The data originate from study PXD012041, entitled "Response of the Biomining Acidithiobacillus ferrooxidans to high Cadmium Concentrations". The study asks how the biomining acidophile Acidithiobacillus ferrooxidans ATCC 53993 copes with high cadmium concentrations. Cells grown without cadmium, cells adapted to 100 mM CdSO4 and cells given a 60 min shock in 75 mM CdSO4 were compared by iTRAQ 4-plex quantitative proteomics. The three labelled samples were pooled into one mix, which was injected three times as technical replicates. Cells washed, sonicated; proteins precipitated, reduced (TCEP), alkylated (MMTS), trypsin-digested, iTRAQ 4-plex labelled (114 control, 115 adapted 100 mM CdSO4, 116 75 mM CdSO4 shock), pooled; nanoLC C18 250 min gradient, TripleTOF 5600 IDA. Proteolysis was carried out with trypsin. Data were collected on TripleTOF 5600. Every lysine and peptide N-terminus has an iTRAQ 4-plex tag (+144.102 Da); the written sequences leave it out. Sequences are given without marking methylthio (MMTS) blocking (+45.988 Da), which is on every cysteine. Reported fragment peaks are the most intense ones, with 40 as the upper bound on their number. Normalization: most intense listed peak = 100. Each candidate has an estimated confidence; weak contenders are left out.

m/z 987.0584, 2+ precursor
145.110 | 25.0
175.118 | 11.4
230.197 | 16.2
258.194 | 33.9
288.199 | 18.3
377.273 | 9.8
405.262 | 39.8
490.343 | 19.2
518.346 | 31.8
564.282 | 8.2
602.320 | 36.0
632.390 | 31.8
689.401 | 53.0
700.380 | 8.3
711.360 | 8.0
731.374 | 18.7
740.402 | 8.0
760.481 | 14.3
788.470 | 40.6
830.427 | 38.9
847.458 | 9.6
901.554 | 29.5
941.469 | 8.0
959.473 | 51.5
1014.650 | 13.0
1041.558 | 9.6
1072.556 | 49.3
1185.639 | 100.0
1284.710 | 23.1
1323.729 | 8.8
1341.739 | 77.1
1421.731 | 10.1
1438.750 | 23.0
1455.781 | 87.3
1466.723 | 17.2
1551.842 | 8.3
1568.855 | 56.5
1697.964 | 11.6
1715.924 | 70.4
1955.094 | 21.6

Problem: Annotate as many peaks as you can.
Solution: 175.118 -> y1 +R | 288.199 -> y2 +L | 602.320 -> y5 +GQE | 731.374 -> y6 +E | 830.427 -> y7 +V | 959.473 -> y8 +E | 1072.556 -> y9 +I | 1185.639 -> y10 +L | 1284.710 -> y11 +V | 1341.739 -> y12 +G | 1455.781 -> y13 +N | 1568.855 -> y14 +L | 1715.924 -> y15 +F | 258.194 -> b1 +L | 405.262 -> b2 +F | 518.346 -> b3 +L | 632.390 -> b4 +N | 689.401 -> b5 +G | 788.470 -> b6 +V | 901.554 -> b7 +L | 1014.650 -> b8 +I | 941.469 -> y8-H2O | 1323.729 -> y12-H2O | 1438.750 -> y13-NH3 | 1551.842 -> y14-NH3 | 230.197 -> a1 | 377.273 -> a2 | 490.343 -> a3 | 760.481 -> a6

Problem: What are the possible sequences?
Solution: LFLNGVLIEVEGQELR, almost certain

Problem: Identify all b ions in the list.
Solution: b1, b2, b3, b4, b5, b6, b7 and b8.

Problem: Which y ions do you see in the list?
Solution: y1, y2, y5, y6, y7, y8, y9, y10, y11, y12, y13, y14 and y15.